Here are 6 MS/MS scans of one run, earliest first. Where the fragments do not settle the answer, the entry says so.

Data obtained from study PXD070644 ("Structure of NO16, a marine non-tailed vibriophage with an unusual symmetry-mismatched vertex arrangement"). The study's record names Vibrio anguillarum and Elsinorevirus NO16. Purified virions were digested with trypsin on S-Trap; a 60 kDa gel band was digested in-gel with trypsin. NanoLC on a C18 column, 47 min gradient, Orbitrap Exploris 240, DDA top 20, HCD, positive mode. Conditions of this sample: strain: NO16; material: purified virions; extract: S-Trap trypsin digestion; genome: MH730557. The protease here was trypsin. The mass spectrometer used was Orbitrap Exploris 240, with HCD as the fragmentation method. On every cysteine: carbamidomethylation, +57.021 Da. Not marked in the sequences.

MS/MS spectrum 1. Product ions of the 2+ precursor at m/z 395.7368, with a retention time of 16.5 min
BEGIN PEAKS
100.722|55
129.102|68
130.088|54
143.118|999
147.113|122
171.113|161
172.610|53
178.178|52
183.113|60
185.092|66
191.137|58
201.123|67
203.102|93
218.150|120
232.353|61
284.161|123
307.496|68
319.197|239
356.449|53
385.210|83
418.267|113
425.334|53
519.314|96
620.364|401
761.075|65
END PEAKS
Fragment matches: no ion series assigned
Interpretation: unknown

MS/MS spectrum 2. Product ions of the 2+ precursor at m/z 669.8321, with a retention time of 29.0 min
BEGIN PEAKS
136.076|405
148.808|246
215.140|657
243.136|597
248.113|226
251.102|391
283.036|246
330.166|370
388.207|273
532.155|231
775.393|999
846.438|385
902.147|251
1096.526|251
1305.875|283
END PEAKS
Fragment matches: 775.393 y8; 388.207 y8++; 846.438 y9 +A; 1096.526 y11 +SY; 243.136 b2 +LE; 330.166 b3 +S; 215.140 a2; 251.102 internal SY; 136.076 imm Y
Interpretation: LESYAPQGTTGSK
Estimated confidence: 0.85

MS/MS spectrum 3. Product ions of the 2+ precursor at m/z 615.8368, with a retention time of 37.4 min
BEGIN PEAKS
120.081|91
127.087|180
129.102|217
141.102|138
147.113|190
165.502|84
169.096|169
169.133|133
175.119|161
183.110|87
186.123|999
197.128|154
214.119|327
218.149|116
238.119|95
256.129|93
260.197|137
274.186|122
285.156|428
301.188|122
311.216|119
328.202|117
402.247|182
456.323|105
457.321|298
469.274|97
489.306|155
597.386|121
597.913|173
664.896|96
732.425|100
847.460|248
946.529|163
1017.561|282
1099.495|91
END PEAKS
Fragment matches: 147.113 y1 +K; 218.149 y2 +A; 489.306 y5 +TAV; 732.425 y8 +SGV; 847.460 y9 +D; 946.529 y10 +V; 1017.561 y11 +A; 214.119 b2 +NV; 285.156 b3 +A; 129.102 y1-H2O; 186.123 a2
Interpretation: NVAVDSGVTAVAK
Estimated confidence: 0.99

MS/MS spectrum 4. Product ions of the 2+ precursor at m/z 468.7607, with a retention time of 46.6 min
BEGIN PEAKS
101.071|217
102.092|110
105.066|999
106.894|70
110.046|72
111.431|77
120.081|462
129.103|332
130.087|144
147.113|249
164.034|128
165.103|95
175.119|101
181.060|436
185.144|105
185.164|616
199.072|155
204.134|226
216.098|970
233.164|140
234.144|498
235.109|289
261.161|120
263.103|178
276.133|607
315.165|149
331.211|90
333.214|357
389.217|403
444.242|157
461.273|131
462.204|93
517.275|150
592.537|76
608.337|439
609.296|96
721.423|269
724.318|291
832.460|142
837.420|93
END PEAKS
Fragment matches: no ion series assigned
Interpretation: no reliable match

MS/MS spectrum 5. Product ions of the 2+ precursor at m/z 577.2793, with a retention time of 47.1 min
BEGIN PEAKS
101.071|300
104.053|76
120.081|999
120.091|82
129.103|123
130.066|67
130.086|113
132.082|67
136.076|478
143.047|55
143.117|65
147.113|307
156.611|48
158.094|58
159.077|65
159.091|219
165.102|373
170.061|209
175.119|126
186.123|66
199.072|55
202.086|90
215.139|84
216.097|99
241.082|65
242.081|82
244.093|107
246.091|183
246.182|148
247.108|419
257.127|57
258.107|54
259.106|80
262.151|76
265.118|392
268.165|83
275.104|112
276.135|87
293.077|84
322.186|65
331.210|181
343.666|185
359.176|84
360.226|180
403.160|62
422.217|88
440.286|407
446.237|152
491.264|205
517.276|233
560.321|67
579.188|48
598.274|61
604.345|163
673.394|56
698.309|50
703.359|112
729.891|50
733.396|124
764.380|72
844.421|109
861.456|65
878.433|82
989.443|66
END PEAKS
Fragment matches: 147.113 y1 +K; 246.182 y2 +V; 360.226 y3 +N; 491.264 y4 +M; 604.345 y5 +L; 733.396 y6 +E; 861.456 y7 +Q; 129.103 y1-H2O; 130.086 y1-NH3; 844.421 y7-NH3; 422.217 y7-H2O++; 275.104 b2-H2O; 403.160 b3-H2O; 989.443 b8-H2O; 265.118 a2; 359.176 internal LMN; 101.071 imm Q; 104.053 imm M; 136.076 imm Y
Interpretation: EYQELMNVK
Estimated confidence: 0.99

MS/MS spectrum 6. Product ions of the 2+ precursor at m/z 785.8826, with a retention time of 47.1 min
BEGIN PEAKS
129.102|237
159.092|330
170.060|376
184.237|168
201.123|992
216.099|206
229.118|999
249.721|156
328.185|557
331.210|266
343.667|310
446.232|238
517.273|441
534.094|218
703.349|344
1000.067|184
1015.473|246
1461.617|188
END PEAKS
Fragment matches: no ion series assigned
Interpretation: no peptide assigned